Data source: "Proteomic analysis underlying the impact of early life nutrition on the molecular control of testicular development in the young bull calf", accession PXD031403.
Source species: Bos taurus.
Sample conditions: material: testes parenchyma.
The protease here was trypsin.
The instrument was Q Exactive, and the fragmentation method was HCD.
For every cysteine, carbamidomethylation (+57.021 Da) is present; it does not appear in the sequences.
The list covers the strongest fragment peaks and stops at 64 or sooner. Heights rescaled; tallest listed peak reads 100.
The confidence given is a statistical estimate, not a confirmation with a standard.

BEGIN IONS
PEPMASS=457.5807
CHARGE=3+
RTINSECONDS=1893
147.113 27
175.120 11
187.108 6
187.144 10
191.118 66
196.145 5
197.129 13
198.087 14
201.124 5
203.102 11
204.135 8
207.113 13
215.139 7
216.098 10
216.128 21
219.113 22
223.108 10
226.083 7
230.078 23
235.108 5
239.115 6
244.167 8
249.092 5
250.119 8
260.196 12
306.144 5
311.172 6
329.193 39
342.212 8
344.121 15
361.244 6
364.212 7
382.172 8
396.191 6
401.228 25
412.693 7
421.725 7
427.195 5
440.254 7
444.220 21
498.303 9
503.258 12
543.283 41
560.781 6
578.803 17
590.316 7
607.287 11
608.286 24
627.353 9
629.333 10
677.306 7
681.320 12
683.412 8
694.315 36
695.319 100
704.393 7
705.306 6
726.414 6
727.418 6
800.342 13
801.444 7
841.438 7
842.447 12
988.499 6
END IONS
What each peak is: 147.113: y1+ +K; 204.135: y2+ +G; 988.499: y8+; 543.283: y9++ +P; 578.803: y10++ +A; 215.139: b2+ +LT; 187.108: y2-NH3+; 421.725: y7-NH3++; 197.129: b2-H2O+; 187.144: a2+
Rank 1: LTAPEEQRLEGK
Match confidence: confident
Chemical formula: C58H99N17O21
Precursor mass error: +0.1 ppm
Share of listed intensity explained: 16%
Bonds covered: 5 of 11
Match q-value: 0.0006
Protein's organism: Bos taurus
Probably mixed in: M[Oxidation]TNYDVEHTIK (3+, m/z 456.22): 249.092: b2+; 260.196: y2+; 361.244: y3+; 498.303: y4+; 726.414: y6+; 841.438: y7+